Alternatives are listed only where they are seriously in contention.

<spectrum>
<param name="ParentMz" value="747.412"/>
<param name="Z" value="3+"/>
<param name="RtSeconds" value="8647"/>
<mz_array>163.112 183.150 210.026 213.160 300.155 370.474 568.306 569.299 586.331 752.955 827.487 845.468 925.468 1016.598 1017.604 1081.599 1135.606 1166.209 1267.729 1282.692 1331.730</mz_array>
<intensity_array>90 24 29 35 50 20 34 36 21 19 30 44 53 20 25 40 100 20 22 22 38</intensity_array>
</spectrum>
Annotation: b2 (213.160) | internal LGE (300.155) | y10++ (568.306) | y5 (569.299) | b8-H2O (827.487) | b8 (845.468) | y8 (925.468) | y10 (1135.606) | y11 (1282.692)
Sequences that fit:
  VLLYGLGEIFPIENIYSATK, probability 90%
Calculated mass: 2239.2140 Da | Share of listed intensity explained: 52% | Bonds covered: 6 of 19 | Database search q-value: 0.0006 | From protein: Protein phosphatase EYA3 (EYA3, Q99504) | Residues: 493-512 | Measured neutral mass: 2239.214 Da

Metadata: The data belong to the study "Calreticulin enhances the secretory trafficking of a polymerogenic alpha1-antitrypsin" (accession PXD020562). This sample is of Homo sapiens origin. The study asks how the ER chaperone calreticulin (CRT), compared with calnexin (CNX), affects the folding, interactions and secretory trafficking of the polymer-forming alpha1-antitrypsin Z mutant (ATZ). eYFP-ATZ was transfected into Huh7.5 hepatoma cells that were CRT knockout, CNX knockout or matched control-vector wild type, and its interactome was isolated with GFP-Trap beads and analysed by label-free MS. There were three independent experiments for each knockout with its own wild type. Recorded for this sample: strain: Huh7.5; material: hepatoma cells; treatment: transfected with eYFP-ATZ; extract: GFP-Trap pull-down of eYFP-ATZ. The protease here was trypsin. These are HCD spectra.